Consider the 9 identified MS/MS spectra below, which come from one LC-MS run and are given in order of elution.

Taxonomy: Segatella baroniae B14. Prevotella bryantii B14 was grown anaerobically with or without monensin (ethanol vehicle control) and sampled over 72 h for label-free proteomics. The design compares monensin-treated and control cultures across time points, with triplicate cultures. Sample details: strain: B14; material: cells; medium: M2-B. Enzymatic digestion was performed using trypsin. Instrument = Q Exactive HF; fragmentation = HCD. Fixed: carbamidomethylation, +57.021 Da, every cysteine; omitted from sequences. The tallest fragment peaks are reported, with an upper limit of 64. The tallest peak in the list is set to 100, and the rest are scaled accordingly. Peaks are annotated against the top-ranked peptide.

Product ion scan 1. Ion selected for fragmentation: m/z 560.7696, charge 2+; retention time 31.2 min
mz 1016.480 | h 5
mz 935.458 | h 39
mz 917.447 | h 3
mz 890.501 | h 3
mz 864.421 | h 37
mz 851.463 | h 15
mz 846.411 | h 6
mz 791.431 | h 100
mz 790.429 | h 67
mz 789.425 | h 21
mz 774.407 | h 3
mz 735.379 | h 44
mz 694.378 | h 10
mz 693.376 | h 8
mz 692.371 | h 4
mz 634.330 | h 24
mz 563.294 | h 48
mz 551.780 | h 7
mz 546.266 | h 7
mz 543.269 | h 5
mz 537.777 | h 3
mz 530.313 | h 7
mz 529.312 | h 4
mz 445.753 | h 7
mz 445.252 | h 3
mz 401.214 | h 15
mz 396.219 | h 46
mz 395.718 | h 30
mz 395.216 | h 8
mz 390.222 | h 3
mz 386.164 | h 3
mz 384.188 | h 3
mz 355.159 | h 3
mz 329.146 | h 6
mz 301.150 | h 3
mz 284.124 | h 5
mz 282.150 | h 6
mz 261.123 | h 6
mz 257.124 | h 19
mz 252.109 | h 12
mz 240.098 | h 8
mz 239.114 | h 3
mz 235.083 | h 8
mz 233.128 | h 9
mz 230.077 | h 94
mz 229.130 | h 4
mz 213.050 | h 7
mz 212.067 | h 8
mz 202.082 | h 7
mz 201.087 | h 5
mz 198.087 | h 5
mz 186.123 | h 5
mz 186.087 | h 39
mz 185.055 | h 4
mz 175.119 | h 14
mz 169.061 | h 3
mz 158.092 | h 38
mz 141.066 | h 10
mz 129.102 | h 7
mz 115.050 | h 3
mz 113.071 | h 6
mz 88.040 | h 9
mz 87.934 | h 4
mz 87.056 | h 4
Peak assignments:
y1 +R: 175.12
y5: 563.29
y5^2+: 282.15
y6 +A: 634.33
y7 +T: 735.38
y8 +E: 864.42
y9 +A: 935.46
b2 +NA: 186.09
b3 +A: 257.12
b4 +E: 386.16
y5-NH3: 546.27
y8-H2O: 846.41
y9-H2O: 917.45
b2-NH3: 169.06
b3-H2O: 239.11
b3-NH3: 240.10
a1: 87.06
a2: 158.09
a3: 229.13
First choice: NAAETAPYGAR
Chance of being right: 99%
Theoretical neutral mass: 1119.5309 Da
Precursor error: -5.6 ppm
Share of listed intensity explained: 37%
Protein's organism: Segatella baroniae
Measured neutral mass: 1119.525 Da
Further peaks fit a co-eluting peptide: DNVPYKPER (2+, m/z 559.29): b2 230.08, b3 329.15, y3 401.21, y4 529.31, y5 692.37, y6 789.43

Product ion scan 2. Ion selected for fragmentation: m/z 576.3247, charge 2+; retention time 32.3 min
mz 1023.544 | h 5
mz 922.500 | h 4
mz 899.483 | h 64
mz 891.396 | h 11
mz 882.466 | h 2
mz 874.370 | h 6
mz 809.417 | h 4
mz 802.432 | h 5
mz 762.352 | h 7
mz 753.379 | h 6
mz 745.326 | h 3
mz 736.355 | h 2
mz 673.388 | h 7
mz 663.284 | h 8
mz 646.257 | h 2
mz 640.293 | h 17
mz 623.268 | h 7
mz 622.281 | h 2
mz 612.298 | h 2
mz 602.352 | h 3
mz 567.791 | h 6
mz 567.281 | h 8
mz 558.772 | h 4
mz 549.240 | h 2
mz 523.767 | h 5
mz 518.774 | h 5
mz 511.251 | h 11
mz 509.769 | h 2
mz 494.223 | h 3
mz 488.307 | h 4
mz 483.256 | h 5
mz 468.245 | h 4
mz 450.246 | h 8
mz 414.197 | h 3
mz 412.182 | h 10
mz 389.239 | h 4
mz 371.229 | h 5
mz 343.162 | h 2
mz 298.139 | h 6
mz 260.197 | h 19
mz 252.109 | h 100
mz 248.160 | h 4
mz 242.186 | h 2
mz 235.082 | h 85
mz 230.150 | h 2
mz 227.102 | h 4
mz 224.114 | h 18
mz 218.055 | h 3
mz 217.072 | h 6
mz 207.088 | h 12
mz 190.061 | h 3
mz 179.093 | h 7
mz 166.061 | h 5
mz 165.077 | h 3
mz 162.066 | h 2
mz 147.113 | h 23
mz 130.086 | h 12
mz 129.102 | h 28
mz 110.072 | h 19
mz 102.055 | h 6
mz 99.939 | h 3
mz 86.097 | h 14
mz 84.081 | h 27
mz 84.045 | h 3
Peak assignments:
y1 +K: 147.11
y2 +T: 248.16
y4 +GY: 468.25
y7 +NNI: 809.42
y8 +I: 922.50
y9 +T: 1023.54
b2 +KT: 230.15
y1-H2O: 129.10
y1-NH3: 130.09
imm(K-NH3): 84.08
imm(L/I): 86.10
First choice: KTINNIGYTK
Chance of being right: 90%
Theoretical neutral mass: 1150.6346 Da
Precursor error: +0.2 ppm
Share of listed intensity explained: 19%
Protein's organism: Segatella baroniae
Measured neutral mass: 1150.635 Da
Further peaks fit a co-eluting peptide: NHPEANVEIK (2+, m/z 575.80): b2 252.11, y2 260.20, y3 389.24, y4 488.31, b5 549.24, y5 602.35, b6 663.28, y6 673.39, b7 762.35, y7 802.43, b8 891.40, y8 899.48

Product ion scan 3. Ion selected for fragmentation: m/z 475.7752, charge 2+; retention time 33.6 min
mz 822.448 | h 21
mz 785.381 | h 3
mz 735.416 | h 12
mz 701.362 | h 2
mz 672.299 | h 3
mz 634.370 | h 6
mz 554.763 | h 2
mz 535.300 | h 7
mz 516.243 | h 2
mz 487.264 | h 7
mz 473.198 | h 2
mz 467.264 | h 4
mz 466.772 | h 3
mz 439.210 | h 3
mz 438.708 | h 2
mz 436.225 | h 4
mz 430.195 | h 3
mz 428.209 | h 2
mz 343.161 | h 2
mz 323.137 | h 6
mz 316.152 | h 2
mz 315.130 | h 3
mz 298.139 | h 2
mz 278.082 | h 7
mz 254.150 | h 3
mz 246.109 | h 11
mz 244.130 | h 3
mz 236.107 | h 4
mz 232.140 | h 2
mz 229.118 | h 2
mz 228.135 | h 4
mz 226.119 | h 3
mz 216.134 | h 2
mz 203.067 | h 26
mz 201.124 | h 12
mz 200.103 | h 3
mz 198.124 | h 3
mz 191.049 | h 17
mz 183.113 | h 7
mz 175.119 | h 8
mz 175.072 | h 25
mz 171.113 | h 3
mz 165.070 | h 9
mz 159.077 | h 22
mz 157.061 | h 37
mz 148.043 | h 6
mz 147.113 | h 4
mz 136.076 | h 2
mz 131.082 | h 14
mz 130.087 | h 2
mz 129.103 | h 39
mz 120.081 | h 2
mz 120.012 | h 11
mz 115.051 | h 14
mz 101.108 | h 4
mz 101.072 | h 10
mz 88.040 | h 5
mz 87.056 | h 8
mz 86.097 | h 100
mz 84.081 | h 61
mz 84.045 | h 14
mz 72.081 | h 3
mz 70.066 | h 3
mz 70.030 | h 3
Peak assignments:
y1 +R: 175.12
y4 +NFV: 535.30
y5 +V: 634.37
y6 +T: 735.42
y7 +S: 822.45
b2 +KS: 216.13
b2-H2O: 198.12
a1: 101.11
prec-H2O^2+: 466.77
prec-NH3^2+: 467.26
imm(V): 72.08
imm(K-NH3): 84.08
imm(N): 87.06
imm(F): 120.08
First choice: KSTVNFVR
Chance of being right: 90%
Theoretical neutral mass: 949.5345 Da
Precursor error: +1.4 ppm
Share of listed intensity explained: 23%
Protein's organism: Segatella baroniae
Measured neutral mass: 949.536 Da

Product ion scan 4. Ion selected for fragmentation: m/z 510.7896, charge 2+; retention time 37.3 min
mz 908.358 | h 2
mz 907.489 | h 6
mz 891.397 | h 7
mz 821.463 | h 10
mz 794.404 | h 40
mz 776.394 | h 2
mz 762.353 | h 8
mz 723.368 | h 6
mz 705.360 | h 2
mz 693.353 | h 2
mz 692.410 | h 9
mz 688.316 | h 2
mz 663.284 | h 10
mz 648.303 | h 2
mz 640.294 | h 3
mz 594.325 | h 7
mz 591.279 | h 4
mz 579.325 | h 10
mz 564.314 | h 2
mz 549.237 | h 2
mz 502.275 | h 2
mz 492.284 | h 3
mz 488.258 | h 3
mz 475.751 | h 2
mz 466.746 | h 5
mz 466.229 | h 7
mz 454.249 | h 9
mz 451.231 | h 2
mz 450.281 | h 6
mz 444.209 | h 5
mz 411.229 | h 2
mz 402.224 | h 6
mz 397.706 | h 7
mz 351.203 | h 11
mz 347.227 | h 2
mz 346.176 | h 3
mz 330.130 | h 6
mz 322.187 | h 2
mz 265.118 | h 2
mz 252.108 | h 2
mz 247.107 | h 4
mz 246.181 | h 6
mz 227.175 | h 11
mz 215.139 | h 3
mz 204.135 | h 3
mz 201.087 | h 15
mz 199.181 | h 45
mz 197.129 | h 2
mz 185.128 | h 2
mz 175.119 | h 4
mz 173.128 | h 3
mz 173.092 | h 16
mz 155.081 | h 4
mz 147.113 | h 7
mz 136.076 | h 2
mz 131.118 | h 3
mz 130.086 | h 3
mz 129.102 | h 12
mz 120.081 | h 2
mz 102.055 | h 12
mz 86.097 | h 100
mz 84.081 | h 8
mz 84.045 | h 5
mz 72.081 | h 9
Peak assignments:
y1 +K: 147.11
y2 +G: 204.14
y3 +F: 351.20
y4 +D: 466.23
y5 +K: 594.33
y6 +E: 723.37
y7 +A: 794.40
y7^2+: 397.71
y8 +I: 907.49
y8^2+: 454.25
b2 +II: 227.18
y1-H2O: 129.10
y1-NH3: 130.09
y6-H2O: 705.36
y7-H2O: 776.39
a2: 199.18
prec-NH3^2+: 502.28
int IA: 185.13
int AEKD: 444.21
imm(E-H2O): 84.05
imm(K-NH3): 84.08
imm(L/I): 86.10
imm(E): 102.06
imm(F): 120.08
First choice: IIAEKDFGK
Chance of being right: 99%
Theoretical neutral mass: 1019.5651 Da
Precursor error: -0.5 ppm
Share of listed intensity explained: 62%
Protein's organism: Segatella baroniae
Measured neutral mass: 1019.565 Da
Further peaks fit a co-eluting peptide: AEEIEFRK (2+, m/z 511.27): b2 201.09, b3 330.13, y3 450.28, y4 579.33, y5 692.41

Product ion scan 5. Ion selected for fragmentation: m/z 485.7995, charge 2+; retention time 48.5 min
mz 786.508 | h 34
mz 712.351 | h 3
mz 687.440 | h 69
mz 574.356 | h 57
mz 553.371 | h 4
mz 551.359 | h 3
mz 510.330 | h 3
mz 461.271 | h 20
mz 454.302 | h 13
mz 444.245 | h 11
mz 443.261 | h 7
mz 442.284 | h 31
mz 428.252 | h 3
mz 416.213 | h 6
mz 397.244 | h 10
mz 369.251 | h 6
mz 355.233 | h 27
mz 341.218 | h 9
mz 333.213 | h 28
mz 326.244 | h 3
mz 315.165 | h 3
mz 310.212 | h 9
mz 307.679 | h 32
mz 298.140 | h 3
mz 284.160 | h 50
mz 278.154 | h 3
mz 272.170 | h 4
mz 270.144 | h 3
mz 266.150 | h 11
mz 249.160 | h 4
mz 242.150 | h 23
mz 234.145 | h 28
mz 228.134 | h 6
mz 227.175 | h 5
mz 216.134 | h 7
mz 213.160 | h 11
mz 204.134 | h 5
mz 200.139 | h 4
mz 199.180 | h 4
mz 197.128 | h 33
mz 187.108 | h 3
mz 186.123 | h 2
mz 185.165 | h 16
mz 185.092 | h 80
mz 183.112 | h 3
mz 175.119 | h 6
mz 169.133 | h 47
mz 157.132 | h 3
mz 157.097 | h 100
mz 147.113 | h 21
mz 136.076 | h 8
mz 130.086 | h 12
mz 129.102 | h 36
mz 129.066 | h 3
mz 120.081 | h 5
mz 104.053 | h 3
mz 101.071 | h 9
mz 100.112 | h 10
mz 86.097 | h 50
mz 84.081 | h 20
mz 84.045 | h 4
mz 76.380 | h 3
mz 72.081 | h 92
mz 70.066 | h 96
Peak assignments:
y1 +K: 147.11
y2 +S: 234.15
y3 +V: 333.21
y4 +Q: 461.27
y5 +I: 574.36
y6 +I: 687.44
y7 +V: 786.51
y8^2+ +P: 442.28
b2 +SP: 185.09
b3 +V: 284.16
b4 +I: 397.24
b5 +I: 510.33
y1-H2O: 129.10
y1-NH3: 130.09
y2-H2O: 216.13
y4-H2O: 443.26
y4-NH3: 444.25
b3-H2O: 266.15
a2: 157.10
a4: 369.25
int PV-CO: 169.13
int VI-CO: 185.17
int VS: 187.11
int PV: 197.13
int II-CO: 199.18
int QV-CO: 200.14
int VI: 213.16
int II: 227.18
int QV: 228.13
int IQ: 242.15
int PVI: 310.21
int QVS: 315.17
int VII: 326.24
int IQV: 341.22
int IIQ: 355.23
int IQVS: 428.25
int VIIQ: 454.30
int PVIIQ: 551.36
imm(P): 70.07
imm(V): 72.08
imm(Q-NH3): 84.05
imm(K-NH3): 84.08
imm(L/I): 86.10
imm(Q): 101.07
First choice: SPVIIQVSK
Chance of being right: 99%
Theoretical neutral mass: 969.5859 Da
Precursor error: -1.5 ppm
Share of listed intensity explained: 91%
Protein's organism: Segatella baroniae
Measured neutral mass: 969.584 Da

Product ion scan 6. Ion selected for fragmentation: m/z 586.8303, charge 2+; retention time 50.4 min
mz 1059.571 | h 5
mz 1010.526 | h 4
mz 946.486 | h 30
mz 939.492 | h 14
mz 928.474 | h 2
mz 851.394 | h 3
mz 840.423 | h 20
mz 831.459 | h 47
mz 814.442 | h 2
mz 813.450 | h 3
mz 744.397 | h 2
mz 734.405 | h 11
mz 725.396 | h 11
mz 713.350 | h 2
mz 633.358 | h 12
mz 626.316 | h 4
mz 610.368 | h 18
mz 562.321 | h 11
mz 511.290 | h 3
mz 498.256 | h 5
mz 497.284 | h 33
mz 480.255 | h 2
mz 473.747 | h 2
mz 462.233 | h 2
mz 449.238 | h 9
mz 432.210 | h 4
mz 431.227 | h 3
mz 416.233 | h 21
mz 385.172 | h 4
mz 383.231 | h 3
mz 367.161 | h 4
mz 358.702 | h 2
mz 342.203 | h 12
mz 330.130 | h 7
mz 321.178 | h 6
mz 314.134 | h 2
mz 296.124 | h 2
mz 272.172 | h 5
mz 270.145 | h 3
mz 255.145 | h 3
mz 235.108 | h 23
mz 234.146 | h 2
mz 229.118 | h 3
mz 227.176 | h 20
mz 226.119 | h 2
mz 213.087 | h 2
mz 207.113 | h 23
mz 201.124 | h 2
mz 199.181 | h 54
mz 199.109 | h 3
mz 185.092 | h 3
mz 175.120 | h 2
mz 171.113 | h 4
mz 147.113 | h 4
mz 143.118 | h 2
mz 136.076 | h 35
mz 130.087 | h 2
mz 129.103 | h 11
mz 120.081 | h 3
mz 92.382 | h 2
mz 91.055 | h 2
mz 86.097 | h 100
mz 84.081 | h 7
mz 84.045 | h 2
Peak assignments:
y1 +K: 147.11
y2 +S: 234.15
y3 +S: 321.18
y4 +Q: 449.24
y5 +L: 562.32
y6 +A: 633.36
y7 +T: 734.41
y8 +P: 831.46
y8^2+: 416.23
y9 +D: 946.49
y9^2+: 473.75
y10 +L: 1059.57
b2 +IL: 227.18
b3 +D: 342.20
y1-H2O: 129.10
y1-NH3: 130.09
y4-H2O: 431.23
y4-NH3: 432.21
y7-H2O^2+: 358.70
y8-H2O: 813.45
y9-H2O: 928.47
a2: 199.18
int PT-CO: 171.11
int DP-CO: 185.09
int PT: 199.11
int LD-CO: 201.12
int DP: 213.09
int LD: 229.12
int PTA: 270.15
int DPT-H2O: 296.12
int DPT: 314.13
int PTAL: 383.23
int DPTA: 385.17
int PTALQ: 511.29
imm(Q-NH3): 84.05
imm(K-NH3): 84.08
imm(L/I): 86.10
First choice: ILDPTALQSSK
Chance of being right: 99%
Theoretical neutral mass: 1171.6449 Da
Precursor error: +1.0 ppm
Share of listed intensity explained: 64%
Protein's organism: Segatella baroniae
Measured neutral mass: 1171.646 Da
Further peaks fit a co-eluting peptide: YAVDDIPQPR (2+, m/z 587.30): y1 175.12, b2 235.11, y2 272.17, y4 497.28, y5 610.37, y6 725.40, y7 840.42, y8 939.49, y9 1010.53

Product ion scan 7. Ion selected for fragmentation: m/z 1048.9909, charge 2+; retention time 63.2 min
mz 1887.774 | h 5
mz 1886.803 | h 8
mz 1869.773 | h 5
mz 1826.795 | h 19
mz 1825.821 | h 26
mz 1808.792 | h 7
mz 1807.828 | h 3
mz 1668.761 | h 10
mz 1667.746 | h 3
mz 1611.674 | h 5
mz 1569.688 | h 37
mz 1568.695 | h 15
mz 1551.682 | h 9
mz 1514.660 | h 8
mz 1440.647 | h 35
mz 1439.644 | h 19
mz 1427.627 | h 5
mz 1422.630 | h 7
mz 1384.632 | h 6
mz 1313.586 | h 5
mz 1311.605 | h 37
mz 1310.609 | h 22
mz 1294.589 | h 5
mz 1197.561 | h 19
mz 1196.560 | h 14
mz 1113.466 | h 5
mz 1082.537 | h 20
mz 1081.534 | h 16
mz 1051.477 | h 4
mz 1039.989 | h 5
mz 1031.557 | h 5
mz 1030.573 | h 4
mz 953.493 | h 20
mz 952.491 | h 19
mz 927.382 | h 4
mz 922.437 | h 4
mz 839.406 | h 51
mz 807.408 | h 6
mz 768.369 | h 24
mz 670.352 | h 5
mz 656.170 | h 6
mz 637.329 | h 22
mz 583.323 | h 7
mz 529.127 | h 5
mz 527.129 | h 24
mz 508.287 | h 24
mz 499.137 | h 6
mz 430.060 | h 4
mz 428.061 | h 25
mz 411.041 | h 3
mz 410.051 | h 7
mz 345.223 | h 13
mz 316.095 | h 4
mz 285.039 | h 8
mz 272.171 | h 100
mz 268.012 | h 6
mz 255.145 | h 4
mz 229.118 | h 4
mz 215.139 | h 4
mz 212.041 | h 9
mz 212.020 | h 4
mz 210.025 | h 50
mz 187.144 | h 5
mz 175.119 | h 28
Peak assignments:
y1 +R: 175.12
y2 +P: 272.17
y5 +PVD: 583.32
y6 +S: 670.35
y7 +H: 807.41
y8 +D: 922.44
y9 +E: 1051.48
y11 +WF: 1384.63
b2 +TI: 215.14
b12: 1427.63
b13 +S: 1514.66
b16 +PVD: 1825.82
y2-NH3: 255.15
b16-NH3: 1808.79
a2: 187.14
prec-H2O^2+: 1039.99
First choice: TIANNAQWFEDHSPVDPR
Chance of being right: 99%
Theoretical neutral mass: 2095.9712 Da
Precursor error: -1.9 ppm
Share of listed intensity explained: 25%
Protein's organism: Segatella baroniae
Measured neutral mass: 2095.967 Da

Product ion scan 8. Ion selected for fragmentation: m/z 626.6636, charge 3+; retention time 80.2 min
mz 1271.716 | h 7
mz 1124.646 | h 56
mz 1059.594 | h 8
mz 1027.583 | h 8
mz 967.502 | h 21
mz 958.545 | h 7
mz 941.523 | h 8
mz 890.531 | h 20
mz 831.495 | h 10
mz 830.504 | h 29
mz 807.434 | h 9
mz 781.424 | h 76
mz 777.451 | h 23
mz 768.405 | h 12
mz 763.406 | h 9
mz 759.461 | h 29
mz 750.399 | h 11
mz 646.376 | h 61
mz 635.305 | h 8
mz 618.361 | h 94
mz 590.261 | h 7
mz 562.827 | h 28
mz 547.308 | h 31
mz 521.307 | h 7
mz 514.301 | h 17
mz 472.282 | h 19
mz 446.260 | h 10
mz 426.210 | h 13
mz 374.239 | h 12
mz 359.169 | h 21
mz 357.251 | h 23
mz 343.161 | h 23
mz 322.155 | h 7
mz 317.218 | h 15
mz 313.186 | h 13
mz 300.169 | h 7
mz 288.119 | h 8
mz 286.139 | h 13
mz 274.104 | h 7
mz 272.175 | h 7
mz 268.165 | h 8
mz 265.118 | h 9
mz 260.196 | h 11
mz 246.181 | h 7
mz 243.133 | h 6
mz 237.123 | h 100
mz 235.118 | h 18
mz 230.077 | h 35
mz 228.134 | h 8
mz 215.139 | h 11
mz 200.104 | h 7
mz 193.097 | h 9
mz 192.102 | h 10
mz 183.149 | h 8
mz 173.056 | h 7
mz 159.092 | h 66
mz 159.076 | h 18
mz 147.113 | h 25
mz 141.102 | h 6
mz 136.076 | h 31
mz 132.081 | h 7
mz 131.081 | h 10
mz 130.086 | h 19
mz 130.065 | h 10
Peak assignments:
y1 +K: 147.11
y2 +I: 260.20
y3 +P: 357.25
y7: 777.45
y8 +L: 890.53
y9 +H: 1027.58
y9^2+: 514.30
y10 +P: 1124.65
y10^2+: 562.83
y11 +F: 1271.72
y14^2+ +DNL: 807.43
b2 +TY: 265.12
y1-NH3: 130.09
a2: 237.12
int DNL: 343.16
imm(Y): 136.08
First choice: TYDNLFPHLSVSFPIK
Chance of being right: 99%
Theoretical neutral mass: 1876.9723 Da
Precursor error: -1.8 ppm
Share of listed intensity explained: 33%
Protein's organism: Segatella baroniae
Measured neutral mass: 1876.969 Da
Further peaks fit a co-eluting peptide: GDLWYPFNLK (2+, m/z 626.82): b2 173.06, b3 286.14, y3 374.24, y4 521.31, y5 618.36, y6 781.42, y7 967.50

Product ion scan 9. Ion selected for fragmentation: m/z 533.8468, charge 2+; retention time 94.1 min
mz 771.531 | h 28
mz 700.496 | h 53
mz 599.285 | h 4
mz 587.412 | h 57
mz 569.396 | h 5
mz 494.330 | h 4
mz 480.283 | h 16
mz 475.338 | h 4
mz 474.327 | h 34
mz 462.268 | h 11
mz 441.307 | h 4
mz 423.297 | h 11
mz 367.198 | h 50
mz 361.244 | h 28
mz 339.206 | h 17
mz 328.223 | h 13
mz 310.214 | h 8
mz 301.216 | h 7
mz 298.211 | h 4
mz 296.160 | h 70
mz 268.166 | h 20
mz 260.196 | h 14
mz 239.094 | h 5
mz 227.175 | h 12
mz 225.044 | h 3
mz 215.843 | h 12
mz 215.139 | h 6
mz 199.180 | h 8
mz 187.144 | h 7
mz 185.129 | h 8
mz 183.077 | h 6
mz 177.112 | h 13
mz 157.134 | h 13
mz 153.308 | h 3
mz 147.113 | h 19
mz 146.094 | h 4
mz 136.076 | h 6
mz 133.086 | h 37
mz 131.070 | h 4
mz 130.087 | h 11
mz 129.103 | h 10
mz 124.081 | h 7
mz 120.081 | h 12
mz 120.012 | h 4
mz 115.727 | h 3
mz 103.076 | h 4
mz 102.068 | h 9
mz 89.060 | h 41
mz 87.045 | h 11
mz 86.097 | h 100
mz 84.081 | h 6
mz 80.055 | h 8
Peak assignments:
y1 +K: 147.11
y2 +I: 260.20
y3 +T: 361.24
y4 +L: 474.33
y5 +L: 587.41
y6 +L: 700.50
y7 +A: 771.53
b2 +(-17.03)-QA: 183.08
b3 +L: 296.16
b4 +A: 367.20
b5 +L: 480.28
y1-H2O: 129.10
y1-NH3: 130.09
y5-H2O: 569.40
b5-H2O: 462.27
a3: 268.17
int AL-CO: 157.13
int AL: 185.13
int LT-CO: 187.14
int LL-CO: 199.18
int LT: 215.14
int LL: 227.18
int LAL: 298.21
int LLT-H2O: 310.21
int LLT: 328.22
int LLLT: 441.31
imm(K-NH3): 84.08
imm(L/I): 86.10
First choice: (-17.03)-QALALLLTIK
Chance of being right: 99%
Theoretical neutral mass: 1065.6798 Da
Precursor error: -0.7 ppm
Share of listed intensity explained: 73%
Protein's organism: Segatella baroniae
Measured neutral mass: 1065.679 Da